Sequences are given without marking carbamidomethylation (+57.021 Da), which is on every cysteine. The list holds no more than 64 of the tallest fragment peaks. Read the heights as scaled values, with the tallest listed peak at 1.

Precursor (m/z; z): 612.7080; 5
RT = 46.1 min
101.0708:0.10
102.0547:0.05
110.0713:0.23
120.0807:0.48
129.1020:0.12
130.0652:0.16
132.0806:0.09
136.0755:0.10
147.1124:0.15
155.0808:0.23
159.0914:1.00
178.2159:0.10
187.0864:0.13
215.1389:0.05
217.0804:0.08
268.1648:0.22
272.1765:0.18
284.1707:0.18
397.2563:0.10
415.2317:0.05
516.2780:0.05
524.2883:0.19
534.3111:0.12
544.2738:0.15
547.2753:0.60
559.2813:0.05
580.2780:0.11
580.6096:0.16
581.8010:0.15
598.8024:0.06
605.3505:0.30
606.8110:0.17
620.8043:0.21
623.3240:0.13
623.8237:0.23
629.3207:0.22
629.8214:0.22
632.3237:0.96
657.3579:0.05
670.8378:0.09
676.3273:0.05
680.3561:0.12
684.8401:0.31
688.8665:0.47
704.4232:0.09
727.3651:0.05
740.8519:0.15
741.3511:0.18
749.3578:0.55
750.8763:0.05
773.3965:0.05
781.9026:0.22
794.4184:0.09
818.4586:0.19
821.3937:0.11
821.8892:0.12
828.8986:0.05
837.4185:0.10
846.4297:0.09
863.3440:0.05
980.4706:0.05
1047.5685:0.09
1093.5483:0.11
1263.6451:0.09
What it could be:
  PGLFEIHQGNFQEWITDTQNVAHLHK	99%
PTMs: none; Elemental formula: C139H203N39O40; Calculated mass: 3058.5050 Da; Bond coverage: 21 of 25; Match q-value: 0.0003; Cleavage: one end was not made by the enzyme; Order not fixed by the main ion series: P1-G2, Q8-N10, T18-Q19
Fragment matches: 147.1124 -> y1, 284.1707 -> y2, 397.2563 -> y3, 534.3111 -> y4, 605.3505 -> y5, 704.4232 -> y6, 818.4586 -> y7, 1047.5685 -> y9, 524.2883 -> y9^2, 581.8010 -> y10^2, 1263.6451 -> y11, 632.3237 -> y11^2, 688.8665 -> y12^2, 781.9026 -> y13^2, 846.4297 -> y14^2, 559.2813 -> y23^5, 155.0808 -> b2, 268.1648 -> b3, 415.2317 -> b4, 544.2738 -> b5, 657.3579 -> b6, 794.4184 -> b7, 1093.5483 -> b10, 547.2753 -> b10^2, 620.8043 -> b11^2, 684.8401 -> b12^2, 749.3578 -> b13^2, 129.1020 -> y1-18, 623.3240 -> y11-18^2, 680.3561 -> y12-17^2, 773.3965 -> y13-17^2, 837.4185 -> y14-18^2, 676.3273 -> b12-17^2, 740.8519 -> b13-17^2, 516.2780 -> a5, 215.1389 -> internal-IT, 217.0804 -> internal-TD, 101.0708 -> immonium Q, 102.0547 -> immonium E, 110.0713 -> immonium H, 120.0807 -> immonium F, 159.0914 -> immonium W, 741.3511 -> b13-17^2 isotope

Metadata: The sample: run type: standard; material: synthetic tryptic peptide pool. The fragmentation method was HCD, and the measurements were made on Orbitrap Fusion ETD. No biological sample was used; the peptides were synthesised.